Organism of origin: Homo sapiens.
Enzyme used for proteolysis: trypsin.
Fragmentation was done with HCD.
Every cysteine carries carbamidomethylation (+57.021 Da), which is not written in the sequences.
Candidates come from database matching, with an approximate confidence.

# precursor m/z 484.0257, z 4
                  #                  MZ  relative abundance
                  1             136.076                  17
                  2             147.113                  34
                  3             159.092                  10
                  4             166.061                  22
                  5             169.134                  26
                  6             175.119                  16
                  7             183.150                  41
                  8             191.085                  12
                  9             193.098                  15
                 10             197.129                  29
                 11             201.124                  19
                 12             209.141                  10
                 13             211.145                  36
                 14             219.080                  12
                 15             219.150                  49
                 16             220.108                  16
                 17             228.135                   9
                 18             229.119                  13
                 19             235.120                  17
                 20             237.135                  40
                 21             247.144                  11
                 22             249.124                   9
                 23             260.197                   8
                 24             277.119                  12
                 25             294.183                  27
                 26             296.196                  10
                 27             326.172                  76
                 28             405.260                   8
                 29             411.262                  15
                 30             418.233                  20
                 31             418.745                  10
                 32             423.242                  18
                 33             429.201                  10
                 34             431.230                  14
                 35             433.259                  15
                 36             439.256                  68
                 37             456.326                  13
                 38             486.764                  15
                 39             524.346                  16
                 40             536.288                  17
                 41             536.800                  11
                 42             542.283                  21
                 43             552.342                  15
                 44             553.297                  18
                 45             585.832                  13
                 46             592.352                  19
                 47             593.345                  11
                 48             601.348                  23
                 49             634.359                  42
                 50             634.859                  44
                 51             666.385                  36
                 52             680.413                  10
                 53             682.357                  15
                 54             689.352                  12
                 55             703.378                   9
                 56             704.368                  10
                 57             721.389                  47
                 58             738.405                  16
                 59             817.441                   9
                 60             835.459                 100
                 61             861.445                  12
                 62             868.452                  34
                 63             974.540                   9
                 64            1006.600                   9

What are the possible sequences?
1) LPLDINPVVHPHGHIFK, 0.99

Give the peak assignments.
147.113 → y1
169.134 → int PV-CO
183.150 → a2
197.129 → int PV
201.124 → y5^3
209.141 → int VH-CO
211.145 → b2
228.135 → int IN
229.119 → int LD
235.120 → int HP
237.135 → int VH
294.183 → y2
296.196 → int PVV
326.172 → int PLD
411.262 → a4
418.233 → y7^2
423.242 → y11^3
429.201 → int HPHG
433.259 → int PVVH
439.256 → b4
486.764 → y8^2
524.346 → a5
542.283 → int PHGHI
552.342 → b5
553.297 → int PLDIN
585.832 → y10^2
601.348 → y5
634.359 → y11^2
634.859 → y11^2 iso1
666.385 → b6
689.352 → int PHGHIF
738.405 → y6
835.459 → y7

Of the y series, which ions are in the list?
y1, y2, y5, y6, y7, y8, y10 and y11.

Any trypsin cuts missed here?
The peptide contains none.

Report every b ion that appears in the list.
b2, b4, b5 and b6.

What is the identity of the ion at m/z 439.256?
m/z 439.256 corresponds to b4, i.e. the first 4 residues (LPLD), charge 1+.